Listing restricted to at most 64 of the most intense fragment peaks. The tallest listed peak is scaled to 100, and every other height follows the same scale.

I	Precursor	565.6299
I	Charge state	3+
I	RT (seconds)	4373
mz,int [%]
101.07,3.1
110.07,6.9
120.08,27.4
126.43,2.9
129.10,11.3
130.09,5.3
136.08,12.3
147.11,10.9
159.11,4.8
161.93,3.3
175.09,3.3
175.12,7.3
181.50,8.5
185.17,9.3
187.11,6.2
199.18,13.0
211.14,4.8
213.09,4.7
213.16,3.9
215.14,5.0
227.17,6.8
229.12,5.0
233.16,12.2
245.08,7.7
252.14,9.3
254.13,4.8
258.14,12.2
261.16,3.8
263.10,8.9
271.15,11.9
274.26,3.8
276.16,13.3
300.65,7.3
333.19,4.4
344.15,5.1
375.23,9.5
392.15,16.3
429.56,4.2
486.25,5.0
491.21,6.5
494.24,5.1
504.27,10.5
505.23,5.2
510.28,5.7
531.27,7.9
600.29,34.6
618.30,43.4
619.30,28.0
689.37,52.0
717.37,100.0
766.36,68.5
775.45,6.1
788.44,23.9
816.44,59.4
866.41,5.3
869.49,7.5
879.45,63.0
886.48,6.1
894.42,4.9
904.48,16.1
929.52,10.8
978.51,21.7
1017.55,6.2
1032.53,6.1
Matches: {"RNPYSVVLFDEVEK": "secure, 99%"}
Formula: C77H119N19O24
Explained intensity: 82%
Bonds covered: 11 of 13
Protein: Heat shock protein 101, putative (TGME49_257990, S8GLC5)
Protein's organism: Toxoplasma gondii
Order not fixed by the main ion series: R1-N2, P3-Y4
Assigned peaks:
- 147.11: y(1)
- 276.16: y(2)
- 375.23: y(3)
- 504.27: y(4)
- 619.30: y(5)
- 766.36: y(6)
- 879.45: y(7)
- 978.51: y(8)
- 271.15: b(2)
- 531.27: b(4)
- 618.30: b(5)
- 717.37: b(6)
- 816.44: b(7)
- 929.52: b(8)
- 129.10: y(1)-H2O
- 130.09: y(1)-NH3
- 258.14: y(2)-H2O
- 486.25: y(4)-H2O
- 254.13: b(2)-NH3
- 600.29: b(5)-H2O
- 300.65: b(5)-H2O^2
- 689.37: a(6)
- 788.44: a(7)
- 159.11: int SV-CO
- 185.17: int VL-CO
- 187.11: int SV
- 213.16: int VL
- 229.12: int EV
- 233.16: int LF-CO
- 245.08: int DE
- 261.16: int LF
- 263.10: int FD
- 344.15: int DEV
- 392.15: int FDE
- 491.21: int FDEV
- 505.23: int LFDE
- 120.08: imm(F)
- 136.08: imm(Y)

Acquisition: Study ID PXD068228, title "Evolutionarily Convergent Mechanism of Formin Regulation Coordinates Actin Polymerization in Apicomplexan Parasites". Derived from Toxoplasma gondii ME49. The proteins underwent trypsin digestion. The data come from Orbitrap Eclipse.